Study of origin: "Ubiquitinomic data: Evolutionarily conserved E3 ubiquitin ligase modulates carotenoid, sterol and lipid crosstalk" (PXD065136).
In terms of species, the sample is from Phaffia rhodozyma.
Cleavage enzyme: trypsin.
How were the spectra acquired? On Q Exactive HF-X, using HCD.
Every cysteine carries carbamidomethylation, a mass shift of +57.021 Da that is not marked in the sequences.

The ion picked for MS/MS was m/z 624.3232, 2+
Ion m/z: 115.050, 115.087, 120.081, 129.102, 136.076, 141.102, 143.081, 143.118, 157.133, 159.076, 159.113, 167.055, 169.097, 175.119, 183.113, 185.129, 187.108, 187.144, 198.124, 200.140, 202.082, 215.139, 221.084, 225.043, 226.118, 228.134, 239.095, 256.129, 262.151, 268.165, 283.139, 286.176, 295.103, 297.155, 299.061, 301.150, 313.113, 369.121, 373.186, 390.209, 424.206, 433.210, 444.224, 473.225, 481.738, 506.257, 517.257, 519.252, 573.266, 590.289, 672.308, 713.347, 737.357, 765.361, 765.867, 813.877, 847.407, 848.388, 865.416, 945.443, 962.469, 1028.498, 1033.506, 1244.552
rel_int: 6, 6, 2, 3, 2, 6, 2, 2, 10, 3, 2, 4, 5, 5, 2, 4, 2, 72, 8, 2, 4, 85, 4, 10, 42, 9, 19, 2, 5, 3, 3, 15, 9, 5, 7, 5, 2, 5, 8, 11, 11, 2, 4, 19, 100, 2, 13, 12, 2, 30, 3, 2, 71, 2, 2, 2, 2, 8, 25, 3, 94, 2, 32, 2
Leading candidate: TLAPQFAEQSR - almost certain
PTMs: none | Elemental formula: C54H86N16O18 | Precursor mass error: +1.0 ppm | Bond coverage: 9 of 10 | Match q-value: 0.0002 | From protein: Ubiquitin carboxyl-terminal hydrolase (A0A0F7SXA1) | Protein positions: 604-614 | Species: Phaffia rhodozyma | Measured neutral mass: 1246.632 Da | Stretches of unproven order: T1-L2
Explained peaks: 120.081 = immonium F, 141.102 = internal AP-CO, 157.133 = internal LA-CO, 169.097 = internal AP, 175.119 = y1, 185.129 = internal LA, 187.144 = a2, 198.124 = internal PQ-CO, 215.139 = b2, 226.118 = internal PQ, 262.151 = y2, 268.165 = b3-H2O, 286.176 = b3, 297.155 = internal APQ, 373.186 = y3-NH3, 390.209 = y3, 424.206 = y7-H2O++, 433.210 = y7++, 444.224 = internal APQF, 473.225 = y8-NH3++, 481.738 = y8++, 517.257 = y9++, 519.252 = y4, 573.266 = y5-NH3, 590.289 = y5, 737.357 = y6, 847.407 = y7-H2O, 848.388 = y7-NH3, 865.416 = y7, 945.443 = y8-NH3, 962.469 = y8, 1033.506 = y9